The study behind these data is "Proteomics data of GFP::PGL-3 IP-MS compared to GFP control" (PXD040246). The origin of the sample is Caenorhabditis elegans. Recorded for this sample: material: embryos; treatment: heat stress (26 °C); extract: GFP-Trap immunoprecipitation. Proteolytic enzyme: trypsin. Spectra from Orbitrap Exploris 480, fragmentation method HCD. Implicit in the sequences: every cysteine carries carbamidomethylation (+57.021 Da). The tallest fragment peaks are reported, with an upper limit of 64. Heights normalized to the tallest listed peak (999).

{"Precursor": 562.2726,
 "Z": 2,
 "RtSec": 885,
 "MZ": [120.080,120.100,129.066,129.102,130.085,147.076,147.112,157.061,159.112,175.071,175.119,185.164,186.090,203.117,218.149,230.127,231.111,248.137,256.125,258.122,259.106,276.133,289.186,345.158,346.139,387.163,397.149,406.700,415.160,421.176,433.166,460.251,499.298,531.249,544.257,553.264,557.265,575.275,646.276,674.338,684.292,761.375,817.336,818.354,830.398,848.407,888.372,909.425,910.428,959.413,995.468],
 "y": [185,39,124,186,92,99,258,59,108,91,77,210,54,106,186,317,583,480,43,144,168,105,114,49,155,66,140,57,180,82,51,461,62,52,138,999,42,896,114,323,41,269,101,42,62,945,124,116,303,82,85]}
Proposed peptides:
  QFSSVDGNAAK, 99%
Modifications: none
Molecular formula: C47H74N14O18
Explained intensity: 71%
Backbone bonds with an ion: 9 of 10
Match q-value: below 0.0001
Source protein: RNA-directed RNA polymerase (ego-1, G5EBQ3)
Position in protein: 1411-1421
Residues whose order the peaks leave open: G7-N8
Fragment matches: 553.26 is precursor-H2O++, 848.41 is y9, 575.28 is y6, 248.14 is a2, 460.25 is y5, 674.34 is y7, 761.38 is y8, 147.11 is y1, 129.10 is y1-H2O, 218.15 is y2, 120.08 is imm. F, 259.11 is b2-NH3, 346.14 is b3-NH3, 258.12 is b2-H2O, 888.37 is b9-H2O, 289.19 is y3, 646.28 is b6-H2O, 276.13 is b2, 817.34 is b8-H2O, 147.08 is int SS-CO, 130.09 is y1-NH3, 175.07 is int SS, 995.47 is y10, 959.41 is b10-H2O, 830.40 is y9-H2O, 157.06 is int SS-H2O, 531.25 is b5-H2O, 433.17 is b4-NH3, 345.16 is b3-H2O, 557.27 is y6-H2O